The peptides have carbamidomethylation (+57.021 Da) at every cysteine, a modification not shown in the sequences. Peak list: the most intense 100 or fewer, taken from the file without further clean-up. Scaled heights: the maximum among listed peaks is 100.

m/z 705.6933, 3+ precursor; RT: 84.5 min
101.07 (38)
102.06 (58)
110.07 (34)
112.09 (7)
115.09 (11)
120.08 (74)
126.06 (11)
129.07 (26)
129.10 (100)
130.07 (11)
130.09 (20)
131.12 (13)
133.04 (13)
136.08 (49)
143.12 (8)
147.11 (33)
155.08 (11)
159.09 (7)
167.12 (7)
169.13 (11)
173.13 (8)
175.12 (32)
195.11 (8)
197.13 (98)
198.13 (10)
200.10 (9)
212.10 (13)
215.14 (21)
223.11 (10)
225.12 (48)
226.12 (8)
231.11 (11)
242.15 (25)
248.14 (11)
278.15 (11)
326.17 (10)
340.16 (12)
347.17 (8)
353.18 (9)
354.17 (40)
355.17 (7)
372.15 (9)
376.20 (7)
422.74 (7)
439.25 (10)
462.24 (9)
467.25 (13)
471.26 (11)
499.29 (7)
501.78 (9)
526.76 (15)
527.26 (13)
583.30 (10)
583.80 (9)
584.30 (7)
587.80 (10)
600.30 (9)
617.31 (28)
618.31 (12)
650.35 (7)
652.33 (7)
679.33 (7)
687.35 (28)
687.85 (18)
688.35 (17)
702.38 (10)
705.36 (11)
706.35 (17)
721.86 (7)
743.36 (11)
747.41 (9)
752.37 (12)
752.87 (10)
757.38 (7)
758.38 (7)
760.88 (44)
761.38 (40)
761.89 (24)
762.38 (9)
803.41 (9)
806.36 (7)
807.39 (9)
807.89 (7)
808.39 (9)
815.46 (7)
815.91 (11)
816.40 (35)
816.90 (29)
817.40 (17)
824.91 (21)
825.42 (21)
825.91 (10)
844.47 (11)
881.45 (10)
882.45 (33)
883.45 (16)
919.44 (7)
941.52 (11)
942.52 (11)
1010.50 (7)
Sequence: [-17.0265]-QIEIQFAQGDRKTPNQMK
P(correct): 0.99
Modified residues: cyclisation to pyroglutamate on the N-terminus; Calculated mass: 2114.0579 Da; Error: +0.1 ppm; Explained intensity: 57%; Bonds covered: 10 of 17; From protein: Serine/arginine-rich splicing factor 10 (SRSF10, O75494); Protein positions: 80-97; Protein's organism: Homo sapiens; Stretches of unproven order: Q1-I2, A7-Q8, G9-D10, R11-T13, P14-Q16
Fragment matches:
immonium Q: 101.07
immonium E: 102.06
immonium R-17: 112.09
immonium F: 120.08
y1-18: 129.10
y1-17: 130.09
y1: 147.11
a2: 197.13
a2 iso1: 198.13
b2: 225.12
y2: 278.15
a3: 326.17
internal-PNQ: 340.16
internal-QFA: 347.17
b3: 354.17
b3 iso1: 355.17
internal-AQGD: 372.15
a4: 439.25
b4: 467.25
y8^2: 501.78
y10^2: 587.80
y5: 617.31
y5 iso1: 618.31
y12^2: 687.35
y12^2 iso1: 687.85
y13-17^2: 752.37
y13-17^2 iso1: 752.87
y13^2: 760.88
y13^2 iso1: 761.38
y13^2 iso2: 761.89
y14-18^2: 815.91
y14-17^2: 816.40
y14-17^2 iso1: 816.90
y14-17^2 iso2: 817.40
y14^2: 824.91
y14^2 iso1: 825.42
y14^2 iso2: 825.91
y15^2: 881.45

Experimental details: The sample was sourced from Homo sapiens. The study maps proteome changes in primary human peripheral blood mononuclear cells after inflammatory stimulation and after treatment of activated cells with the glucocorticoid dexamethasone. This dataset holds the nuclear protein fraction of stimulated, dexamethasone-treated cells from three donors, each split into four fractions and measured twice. Experimental condition: material: peripheral blood mononuclear cells; treatment: inflammatory stimulation plus dexamethasone; extract: nuclear proteins; method: Q Exactive LC-MS/MS. enzyme=trypsin. MS/MS fragmentation: HCD.